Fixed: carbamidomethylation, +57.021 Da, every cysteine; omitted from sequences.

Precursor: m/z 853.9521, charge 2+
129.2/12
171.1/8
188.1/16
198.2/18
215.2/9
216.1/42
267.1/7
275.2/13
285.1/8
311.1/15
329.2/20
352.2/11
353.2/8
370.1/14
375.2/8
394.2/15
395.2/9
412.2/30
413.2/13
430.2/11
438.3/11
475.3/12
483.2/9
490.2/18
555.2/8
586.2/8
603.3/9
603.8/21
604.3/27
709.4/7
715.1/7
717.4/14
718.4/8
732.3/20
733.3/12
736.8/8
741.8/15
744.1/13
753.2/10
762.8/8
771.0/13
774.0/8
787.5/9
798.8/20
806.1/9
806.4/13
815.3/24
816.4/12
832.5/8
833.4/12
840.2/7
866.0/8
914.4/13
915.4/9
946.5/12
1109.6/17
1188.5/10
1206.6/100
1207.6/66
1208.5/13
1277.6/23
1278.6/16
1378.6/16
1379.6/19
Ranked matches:
#1 NTLTAPYNDLETVKK (0.99)
Mods: none | Monoisotopic mass: 1705.8887 Da | Matched intensity: 54% | Cleavages seen: 11 of 14 | From protein: Glutamate-1-semialdehyde 2,1-aminomutase (hemL, Q110Z9) | Protein positions: 182-196 | Residues the ladder does not order: N1-T2, T12-V13
Annotation: y2 at 275.2, y4 at 475.3, y5 at 604.3, y6 at 717.4, y7 at 832.5, y8 at 946.5, y9 at 1109.6, y9^2 at 555.2, y10 at 1206.6, y10^2 at 603.8, y11 at 1277.6, y12 at 1378.6, b2 at 216.1, b3 at 329.2, b4 at 430.2, y5-H2O at 586.2, y10-H2O at 1188.5, b2-H2O at 198.2, b3-H2O at 311.1, b4-H2O at 412.2, b5-H2O at 483.2, a2 at 188.1, y6 iso1 at 718.4, y10 iso1 at 1207.6, y11 iso1 at 1278.6

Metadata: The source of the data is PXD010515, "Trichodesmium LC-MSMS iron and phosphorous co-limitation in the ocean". Sample: Trichodesmium erythraeum IMS101. The sample was digested using trypsin. The data come from Orbitrap Fusion. Fragment tolerance: 0.5 m/z.